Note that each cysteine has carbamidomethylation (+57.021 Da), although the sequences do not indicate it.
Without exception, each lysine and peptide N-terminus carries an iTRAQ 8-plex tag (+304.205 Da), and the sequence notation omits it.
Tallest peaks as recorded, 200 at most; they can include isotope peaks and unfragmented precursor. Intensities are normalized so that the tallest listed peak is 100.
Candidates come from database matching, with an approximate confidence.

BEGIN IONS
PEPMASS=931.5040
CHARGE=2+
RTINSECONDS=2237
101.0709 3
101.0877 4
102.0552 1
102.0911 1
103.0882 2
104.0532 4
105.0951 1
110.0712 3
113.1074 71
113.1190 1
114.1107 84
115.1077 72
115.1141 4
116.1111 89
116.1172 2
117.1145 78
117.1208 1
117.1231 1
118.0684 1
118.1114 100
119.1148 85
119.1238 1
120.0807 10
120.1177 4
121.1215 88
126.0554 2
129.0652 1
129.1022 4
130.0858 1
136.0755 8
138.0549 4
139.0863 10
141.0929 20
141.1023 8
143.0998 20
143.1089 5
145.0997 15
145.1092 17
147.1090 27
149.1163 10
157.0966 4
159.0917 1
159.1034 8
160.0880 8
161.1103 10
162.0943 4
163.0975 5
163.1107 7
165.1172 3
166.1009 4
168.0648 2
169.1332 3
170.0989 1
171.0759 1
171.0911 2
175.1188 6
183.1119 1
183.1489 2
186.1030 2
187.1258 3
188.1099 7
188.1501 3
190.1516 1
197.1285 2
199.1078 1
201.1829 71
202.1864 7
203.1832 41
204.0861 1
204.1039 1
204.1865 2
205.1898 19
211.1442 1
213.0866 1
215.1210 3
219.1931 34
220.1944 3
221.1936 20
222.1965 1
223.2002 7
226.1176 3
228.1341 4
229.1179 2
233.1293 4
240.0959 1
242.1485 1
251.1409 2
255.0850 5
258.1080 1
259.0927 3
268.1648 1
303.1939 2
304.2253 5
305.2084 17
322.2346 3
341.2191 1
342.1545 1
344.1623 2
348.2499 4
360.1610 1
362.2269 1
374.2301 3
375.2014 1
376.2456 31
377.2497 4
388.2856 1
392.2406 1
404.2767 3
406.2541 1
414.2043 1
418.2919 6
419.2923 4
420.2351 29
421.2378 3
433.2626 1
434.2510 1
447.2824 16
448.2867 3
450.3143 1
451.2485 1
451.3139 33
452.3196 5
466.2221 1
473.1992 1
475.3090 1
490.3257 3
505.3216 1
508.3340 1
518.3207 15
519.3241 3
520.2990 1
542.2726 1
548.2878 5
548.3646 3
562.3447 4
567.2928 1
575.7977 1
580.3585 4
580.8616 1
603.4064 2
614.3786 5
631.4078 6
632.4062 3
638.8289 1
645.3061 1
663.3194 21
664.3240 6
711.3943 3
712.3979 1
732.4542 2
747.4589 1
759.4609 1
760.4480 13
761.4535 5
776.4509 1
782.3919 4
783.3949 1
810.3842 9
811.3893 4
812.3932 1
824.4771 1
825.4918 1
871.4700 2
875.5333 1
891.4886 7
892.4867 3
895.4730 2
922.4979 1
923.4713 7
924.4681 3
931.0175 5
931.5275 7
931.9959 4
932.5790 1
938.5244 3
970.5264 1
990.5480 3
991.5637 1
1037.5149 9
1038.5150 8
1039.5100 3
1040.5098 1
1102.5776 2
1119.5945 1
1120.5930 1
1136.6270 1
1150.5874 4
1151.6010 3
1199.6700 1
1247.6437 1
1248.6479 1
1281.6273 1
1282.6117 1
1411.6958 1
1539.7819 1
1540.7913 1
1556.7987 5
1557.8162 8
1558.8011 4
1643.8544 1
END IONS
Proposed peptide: AAALQ(deam)MVEQ(deam)YK
Confidence in the match: 0.70
Could also be: AAALQ(deam)MVEQYK isolated at M+1, probability 0.30
A deamidated peptide is hard to tell from a heavier isotope of the unmodified one.
Source protein: Tic22-like protein (MAE_38380, B0JPT6)
Residues: 161-171
Observed mass: 1860.993 Da
Interpreted peaks (best match): 118.1114 reporter ion | 116.1111 reporter ion | 121.1215 reporter ion | 119.1148 reporter ion | 114.1107 reporter ion | 117.1145 reporter ion | 115.1077 reporter ion | 113.1074 reporter ion | 451.3139 y1 | 376.2456 b1 | 305.2084 whole tag | 447.2824 b2 | 518.3207 b3 | 760.4480 b5 | 136.0755 Imm-Y | 891.4886 b6 | 631.4078 b4 | 614.3786 y2 | 452.3196 y1 13C | 761.4535 b5 13C | 120.1177 reporter ion | 377.2497 b1 13C | 115.1141 reporter ion | 104.0532 Imm-M | 348.2499 a1 | 519.3241 b3 13C | 892.4867 b6 13C | 990.5480 b7 | 632.4062 b4 13C | 448.2867 b2 13C | 490.3257 a3 | 1102.5776 y6 | 732.4542 a5 | 603.4064 a4 | 116.1172 reporter ion | 117.1208 reporter ion | 102.0552 Imm-E | 1119.5945 b8 | 1411.6958 b10 | 922.4979 precursor-H2O(2+) | 1120.5930 b8 13C | 113.1190 reporter ion

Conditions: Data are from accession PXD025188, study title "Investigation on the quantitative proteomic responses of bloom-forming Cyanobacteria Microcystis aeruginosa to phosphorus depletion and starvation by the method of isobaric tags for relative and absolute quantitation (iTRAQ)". The sample was obtained from Microcystis aeruginosa. The sample: strain: FACHB-905; material: cells; medium: BG-11 with varied phosphorus; time: 7 days; mixed conditions: phosphorus 5.4 mg/L (2 replicates), 0.054 mg/L (3 replicates), 0 mg/L (3 replicates); fraction: SCX fraction 6. Proteins were subjected to digestion with trypsin. Mass spectrometer Q Exactive HF, fragmentation HCD.